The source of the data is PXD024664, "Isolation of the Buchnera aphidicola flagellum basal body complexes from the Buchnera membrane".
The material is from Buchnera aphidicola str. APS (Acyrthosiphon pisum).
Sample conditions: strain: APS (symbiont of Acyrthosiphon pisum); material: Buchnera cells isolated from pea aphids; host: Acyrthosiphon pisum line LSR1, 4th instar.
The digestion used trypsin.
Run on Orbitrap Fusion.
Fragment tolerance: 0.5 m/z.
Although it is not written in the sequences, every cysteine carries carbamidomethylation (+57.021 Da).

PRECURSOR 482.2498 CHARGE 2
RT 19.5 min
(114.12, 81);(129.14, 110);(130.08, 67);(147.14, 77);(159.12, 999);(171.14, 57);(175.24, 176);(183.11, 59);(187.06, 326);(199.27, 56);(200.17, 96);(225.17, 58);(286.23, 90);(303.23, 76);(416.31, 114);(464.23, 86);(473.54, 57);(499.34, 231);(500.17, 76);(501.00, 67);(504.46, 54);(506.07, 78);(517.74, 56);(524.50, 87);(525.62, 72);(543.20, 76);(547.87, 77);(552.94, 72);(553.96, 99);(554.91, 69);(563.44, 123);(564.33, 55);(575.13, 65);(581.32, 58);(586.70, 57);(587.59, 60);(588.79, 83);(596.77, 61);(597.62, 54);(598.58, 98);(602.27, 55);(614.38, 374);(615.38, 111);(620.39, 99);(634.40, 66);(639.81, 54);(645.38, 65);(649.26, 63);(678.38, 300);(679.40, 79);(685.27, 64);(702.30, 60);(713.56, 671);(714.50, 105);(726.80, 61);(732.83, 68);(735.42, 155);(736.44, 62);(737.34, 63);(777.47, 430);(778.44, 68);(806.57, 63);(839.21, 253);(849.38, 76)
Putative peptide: SVVDM(+15.99)IQR
Conf.: 99%
Modifications: oxidation on M5
Theoretical neutral mass: 962.4855 Da
Explained intensity: 36%
Bond coverage: 6 of 7
Peak assignments: 159.12: a2, 175.24: y1, 187.06: b2, 286.23: b3, 303.23: y2, 416.31: y3, 563.44: y4, 564.33: y4 isotope, 678.38: y5, 679.40: y5 isotope, 777.47: y6, 778.44: y6 isotope